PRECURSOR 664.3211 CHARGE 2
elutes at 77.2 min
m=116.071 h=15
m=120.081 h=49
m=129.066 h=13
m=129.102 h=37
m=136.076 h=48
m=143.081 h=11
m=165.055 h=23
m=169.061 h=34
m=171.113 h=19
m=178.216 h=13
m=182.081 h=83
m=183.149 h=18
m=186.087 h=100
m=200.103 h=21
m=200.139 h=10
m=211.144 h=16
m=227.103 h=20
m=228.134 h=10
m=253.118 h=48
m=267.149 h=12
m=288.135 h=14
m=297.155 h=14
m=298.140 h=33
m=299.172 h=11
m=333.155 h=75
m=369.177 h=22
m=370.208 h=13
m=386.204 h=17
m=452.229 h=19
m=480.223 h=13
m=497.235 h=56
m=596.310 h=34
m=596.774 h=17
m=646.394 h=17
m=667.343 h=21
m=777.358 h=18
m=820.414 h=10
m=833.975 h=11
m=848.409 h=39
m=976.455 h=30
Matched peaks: imm. F at 120.081; imm. Y at 136.076; int. AA at 143.081; b2-NH3 at 169.061; int. VA at 171.113; y1 at 182.081; b2 at 186.087; int. AQ at 200.103; int. QV-CO at 200.139; int. PE at 227.103; int. QV at 228.134; y2 at 253.118; int. PEA at 298.140; int. AQV at 299.172; b3 at 333.155; int. PEAA at 369.177; int. AAQV at 370.208; a4 at 452.229; b4 at 480.223; int. PEAAQ at 497.235; b7 at 777.358; b9 at 976.455
Sequence: GQFFPEAAQVAY
Assignment confidence: 99%
Modifications: none | Chemical formula: C63H86N14O18 | Monoisotopic mass: 1326.6245 Da | Precursor error: +2.4 ppm | Matched intensity: 68% | Backbone bonds with an ion: 7 of 11 | From protein: Annexin A6 (ANXA6, P08133) | Position in protein: 329-340

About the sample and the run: The sample was taken from Homo sapiens. Sample details: extract: HLA-I bound peptides (immunoprecipitation). Digestion: none; peptides measured without protease treatment. Instrument: Orbitrap Fusion Lumos; fragmentation: HCD.